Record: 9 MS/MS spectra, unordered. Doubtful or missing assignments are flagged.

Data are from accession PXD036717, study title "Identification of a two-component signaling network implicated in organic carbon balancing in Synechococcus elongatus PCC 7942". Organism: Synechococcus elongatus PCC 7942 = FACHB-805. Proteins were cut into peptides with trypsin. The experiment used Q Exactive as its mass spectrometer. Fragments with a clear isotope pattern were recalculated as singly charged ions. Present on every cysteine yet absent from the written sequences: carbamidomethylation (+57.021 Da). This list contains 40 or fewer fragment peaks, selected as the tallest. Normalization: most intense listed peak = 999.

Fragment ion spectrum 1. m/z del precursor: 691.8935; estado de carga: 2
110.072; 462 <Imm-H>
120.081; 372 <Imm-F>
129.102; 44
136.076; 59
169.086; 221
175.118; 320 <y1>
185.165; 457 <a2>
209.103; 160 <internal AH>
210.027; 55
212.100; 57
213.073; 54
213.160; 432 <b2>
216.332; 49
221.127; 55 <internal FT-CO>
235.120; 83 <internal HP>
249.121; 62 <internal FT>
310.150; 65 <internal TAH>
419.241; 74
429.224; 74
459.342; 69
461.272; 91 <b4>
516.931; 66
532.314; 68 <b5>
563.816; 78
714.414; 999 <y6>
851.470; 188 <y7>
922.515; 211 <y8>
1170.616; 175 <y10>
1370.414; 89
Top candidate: LVFTAHPTEIVR
Estimated confidence: good, 90%
Alternative assignments: -
Mods: none
Calculated monoisotopic mass: 1381.7718 Da
Backbone bonds with an ion: 5 of 11
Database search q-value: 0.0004
Precursor neutral mass: 1381.772 Da
Residues the ladder does not order: L1-V2, F3-T4, P7-V11

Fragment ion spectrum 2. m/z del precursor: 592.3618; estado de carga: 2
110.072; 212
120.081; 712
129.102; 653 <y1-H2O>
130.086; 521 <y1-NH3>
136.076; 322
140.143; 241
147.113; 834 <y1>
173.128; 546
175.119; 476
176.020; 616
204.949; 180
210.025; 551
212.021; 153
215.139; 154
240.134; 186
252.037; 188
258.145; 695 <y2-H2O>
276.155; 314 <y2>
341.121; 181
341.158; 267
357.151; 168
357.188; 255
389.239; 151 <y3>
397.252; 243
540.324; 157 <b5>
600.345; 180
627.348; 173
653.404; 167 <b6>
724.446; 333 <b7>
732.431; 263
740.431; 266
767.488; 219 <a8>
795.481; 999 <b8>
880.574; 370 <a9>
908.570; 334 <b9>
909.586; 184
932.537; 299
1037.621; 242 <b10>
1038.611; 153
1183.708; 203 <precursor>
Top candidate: RLQAAIAALEK
Estimated confidence: firm, 99%
Alternative assignments: -
Mods: none
Calculated monoisotopic mass: 1182.7085 Da
Backbone bonds with an ion: 6 of 10
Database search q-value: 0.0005
Precursor neutral mass: 1182.709 Da
Residues the ladder does not order: R1-A5

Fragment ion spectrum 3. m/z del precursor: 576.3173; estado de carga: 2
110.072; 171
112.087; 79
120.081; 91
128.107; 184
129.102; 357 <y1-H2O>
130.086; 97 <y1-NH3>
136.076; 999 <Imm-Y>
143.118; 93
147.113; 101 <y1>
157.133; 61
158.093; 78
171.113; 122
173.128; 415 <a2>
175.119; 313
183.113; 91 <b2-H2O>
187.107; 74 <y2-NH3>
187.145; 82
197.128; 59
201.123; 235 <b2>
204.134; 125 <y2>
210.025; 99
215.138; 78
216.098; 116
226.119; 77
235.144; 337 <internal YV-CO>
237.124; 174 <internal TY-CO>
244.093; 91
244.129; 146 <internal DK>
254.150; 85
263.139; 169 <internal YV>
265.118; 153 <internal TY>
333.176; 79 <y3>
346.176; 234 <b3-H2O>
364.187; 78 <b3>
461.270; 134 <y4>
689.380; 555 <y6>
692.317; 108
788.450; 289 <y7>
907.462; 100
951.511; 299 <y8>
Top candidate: VTYVIDKEGK
Estimated confidence: firm, 99%
Alternative assignments: -
Mods: none
Calculated monoisotopic mass: 1150.6234 Da
Backbone bonds with an ion: 7 of 9
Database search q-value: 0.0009
Taxon: Synechococcus elongatus
Precursor neutral mass: 1150.620 Da
Residues the ladder does not order: V1-T2, I5-D6

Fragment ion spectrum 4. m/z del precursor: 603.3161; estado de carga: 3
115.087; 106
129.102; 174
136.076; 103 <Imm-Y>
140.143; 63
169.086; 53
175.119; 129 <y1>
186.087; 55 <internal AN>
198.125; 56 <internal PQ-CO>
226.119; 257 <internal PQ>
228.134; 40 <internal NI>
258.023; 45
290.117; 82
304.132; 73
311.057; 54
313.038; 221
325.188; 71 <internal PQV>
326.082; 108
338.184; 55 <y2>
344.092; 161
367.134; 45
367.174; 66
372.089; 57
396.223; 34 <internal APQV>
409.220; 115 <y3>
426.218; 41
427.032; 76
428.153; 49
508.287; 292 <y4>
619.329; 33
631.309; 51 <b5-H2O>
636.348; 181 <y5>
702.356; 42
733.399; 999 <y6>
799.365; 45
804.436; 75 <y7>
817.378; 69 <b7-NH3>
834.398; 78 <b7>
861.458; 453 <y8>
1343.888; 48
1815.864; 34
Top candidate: EYKVEANIGAPQVAYR
Estimated confidence: firm, 99%
Alternative assignments: -
Mods: none
Calculated monoisotopic mass: 1806.9264 Da
Backbone bonds with an ion: 9 of 15
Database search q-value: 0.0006
Taxon: Synechococcus elongatus
Precursor neutral mass: 1806.926 Da
Residues the ladder does not order: E1-N7

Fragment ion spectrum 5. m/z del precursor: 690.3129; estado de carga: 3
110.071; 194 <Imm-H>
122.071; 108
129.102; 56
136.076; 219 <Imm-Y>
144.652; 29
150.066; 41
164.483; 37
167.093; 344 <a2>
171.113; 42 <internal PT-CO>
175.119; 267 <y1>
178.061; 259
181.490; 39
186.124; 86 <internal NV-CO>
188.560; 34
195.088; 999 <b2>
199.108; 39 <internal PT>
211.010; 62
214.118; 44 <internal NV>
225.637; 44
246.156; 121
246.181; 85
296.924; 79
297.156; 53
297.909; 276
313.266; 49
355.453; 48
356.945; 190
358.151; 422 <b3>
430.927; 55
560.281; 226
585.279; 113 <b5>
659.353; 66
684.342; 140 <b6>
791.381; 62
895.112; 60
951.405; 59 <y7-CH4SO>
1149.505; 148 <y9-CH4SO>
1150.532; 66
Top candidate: GHYLNVTAPTCEEM[Oxidation]M[Oxidation]KR
Estimated confidence: good, 90%
Alternative assignments: -
Mods: oxidation on M14 and oxidation on M15
Calculated monoisotopic mass: 2067.9176 Da
Backbone bonds with an ion: 5 of 16
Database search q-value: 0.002
Taxon: Synechococcus elongatus
Precursor neutral mass: 2067.917 Da
Residues the ladder does not order: G1-H2, L4-N5, T7-K16

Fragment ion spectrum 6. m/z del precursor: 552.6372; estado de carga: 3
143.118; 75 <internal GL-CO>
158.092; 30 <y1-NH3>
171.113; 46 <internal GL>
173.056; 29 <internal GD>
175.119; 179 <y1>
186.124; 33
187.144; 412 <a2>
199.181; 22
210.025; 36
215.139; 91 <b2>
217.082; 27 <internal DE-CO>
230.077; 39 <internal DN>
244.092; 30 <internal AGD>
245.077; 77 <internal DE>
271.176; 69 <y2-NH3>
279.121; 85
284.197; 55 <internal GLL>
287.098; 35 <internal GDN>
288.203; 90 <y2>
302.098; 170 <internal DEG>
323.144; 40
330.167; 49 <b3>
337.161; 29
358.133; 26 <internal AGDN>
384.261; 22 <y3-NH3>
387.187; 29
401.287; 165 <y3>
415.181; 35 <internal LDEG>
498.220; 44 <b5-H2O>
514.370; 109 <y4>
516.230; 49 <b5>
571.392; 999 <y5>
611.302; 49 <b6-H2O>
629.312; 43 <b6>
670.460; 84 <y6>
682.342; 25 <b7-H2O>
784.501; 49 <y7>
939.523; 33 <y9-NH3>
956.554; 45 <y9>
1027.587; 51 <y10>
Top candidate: TLDEGLAGDNVGLLLR
Estimated confidence: firm, 99%
Alternative assignments: -
Mods: none
Calculated monoisotopic mass: 1654.8890 Da
Backbone bonds with an ion: 12 of 15
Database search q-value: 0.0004
Taxon: Synechococcus elongatus
Precursor neutral mass: 1654.890 Da
Residues the ladder does not order: T1-L2, E4-G5, G8-D9

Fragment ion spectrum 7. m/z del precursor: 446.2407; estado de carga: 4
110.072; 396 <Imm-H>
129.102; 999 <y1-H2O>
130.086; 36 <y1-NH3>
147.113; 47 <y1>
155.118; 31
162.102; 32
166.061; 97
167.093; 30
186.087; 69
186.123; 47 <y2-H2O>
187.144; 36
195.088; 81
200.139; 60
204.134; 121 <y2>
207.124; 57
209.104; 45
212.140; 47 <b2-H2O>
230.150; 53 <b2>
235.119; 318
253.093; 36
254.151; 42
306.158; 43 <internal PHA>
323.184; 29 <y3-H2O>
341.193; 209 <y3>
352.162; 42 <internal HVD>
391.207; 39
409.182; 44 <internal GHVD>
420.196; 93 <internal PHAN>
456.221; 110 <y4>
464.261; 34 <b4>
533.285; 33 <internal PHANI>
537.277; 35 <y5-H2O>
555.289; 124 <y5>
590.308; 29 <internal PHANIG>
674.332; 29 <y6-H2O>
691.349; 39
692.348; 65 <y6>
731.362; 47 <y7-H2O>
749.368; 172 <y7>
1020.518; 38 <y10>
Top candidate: TKPHANIGTIGHVDHGK
Estimated confidence: firm, 99%
Alternative assignments: -
Mods: none
Calculated monoisotopic mass: 1780.9333 Da
Backbone bonds with an ion: 10 of 16
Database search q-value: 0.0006
Taxon: Synechococcus elongatus
Precursor neutral mass: 1780.934 Da
Residues the ladder does not order: T1-K2, P3-H4, A5-I7, G8-I10

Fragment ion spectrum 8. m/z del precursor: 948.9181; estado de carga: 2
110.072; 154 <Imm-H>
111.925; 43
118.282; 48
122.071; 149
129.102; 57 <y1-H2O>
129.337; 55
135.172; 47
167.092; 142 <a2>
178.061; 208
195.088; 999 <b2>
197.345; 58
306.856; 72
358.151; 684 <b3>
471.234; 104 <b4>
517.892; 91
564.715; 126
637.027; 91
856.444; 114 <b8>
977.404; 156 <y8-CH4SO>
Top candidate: GHYLNVTAPTCEEM[Oxidation]MK
Estimated confidence: tentative, 45%
Alternative assignments: GHYLNVTAPTCEEMM[Oxidation]K, tentative, 45%
The doubt is over which residue is modified.
Taxon: Synechococcus elongatus
Precursor neutral mass: 1895.822 Da

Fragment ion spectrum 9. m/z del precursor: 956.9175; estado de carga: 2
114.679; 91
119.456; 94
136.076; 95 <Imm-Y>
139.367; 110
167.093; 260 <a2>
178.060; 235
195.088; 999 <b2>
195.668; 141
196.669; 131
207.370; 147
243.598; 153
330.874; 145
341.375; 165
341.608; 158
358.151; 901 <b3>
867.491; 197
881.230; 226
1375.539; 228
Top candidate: GHYLNVTAPTCEEM[Oxidation]M[Oxidation]K
Estimated confidence: tentative, 60%
Alternative assignments: anything else, tentative, 40%
Precursor neutral mass: 1911.820 Da